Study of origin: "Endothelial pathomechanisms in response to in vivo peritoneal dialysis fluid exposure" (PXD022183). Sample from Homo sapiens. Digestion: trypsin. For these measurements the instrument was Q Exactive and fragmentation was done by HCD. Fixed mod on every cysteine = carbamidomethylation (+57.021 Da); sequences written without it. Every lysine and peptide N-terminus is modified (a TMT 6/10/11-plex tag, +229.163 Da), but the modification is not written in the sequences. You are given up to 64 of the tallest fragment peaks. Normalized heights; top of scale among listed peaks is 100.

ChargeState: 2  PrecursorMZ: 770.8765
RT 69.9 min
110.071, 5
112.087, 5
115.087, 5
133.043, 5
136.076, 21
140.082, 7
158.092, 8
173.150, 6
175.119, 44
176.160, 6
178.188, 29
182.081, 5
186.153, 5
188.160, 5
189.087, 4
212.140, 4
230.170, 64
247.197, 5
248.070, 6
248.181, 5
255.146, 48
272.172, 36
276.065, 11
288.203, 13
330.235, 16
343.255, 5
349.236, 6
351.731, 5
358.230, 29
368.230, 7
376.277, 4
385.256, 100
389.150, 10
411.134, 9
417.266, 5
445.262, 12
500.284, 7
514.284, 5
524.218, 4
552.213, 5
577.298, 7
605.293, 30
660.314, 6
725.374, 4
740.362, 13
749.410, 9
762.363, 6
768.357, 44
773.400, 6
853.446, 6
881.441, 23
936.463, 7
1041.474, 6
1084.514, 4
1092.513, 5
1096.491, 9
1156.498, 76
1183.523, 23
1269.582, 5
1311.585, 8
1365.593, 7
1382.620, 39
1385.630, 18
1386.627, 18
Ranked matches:
* QSCYLCDLPR (secure)
Modifications: only the fixed ones
Molecular formula: C62[13C]4H106N17[15N]O20S2
Calculated mass: 1539.7377 Da
Explained intensity: 75%
Backbone bonds with an ion: 9 of 9
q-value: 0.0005
Observed mass: 1539.738 Da
Order taken from the database: none
Fragment annotation:
112.087,immonium R-NH3
133.043,immonium C(cam)
136.076,immonium Y
158.092,y1-NH3+
175.119,y1+
230.170,whole tag
248.070,int(SC)
255.146,y2-NH3+
272.172,y2+
276.065,int(CD)
330.235,a1+
358.230,b1+
368.230,y3-NH3+
385.256,y3+
389.150,int(LCD)
411.134,int(SCY)
417.266,a2+
445.262,b2+
500.284,y4+
524.218,int(SCYL)
552.213,int(YLCD)
577.298,a3+
605.293,b3+
660.314,y5+
740.362,a4+
762.363,precursor-NH3++
768.357,b4+
773.400,y6+
853.446,a5+
881.441,b5+
936.463,y7+
1041.474,b6+
1096.491,y8+
1156.498,b7+
1183.523,y9+
1269.582,b8+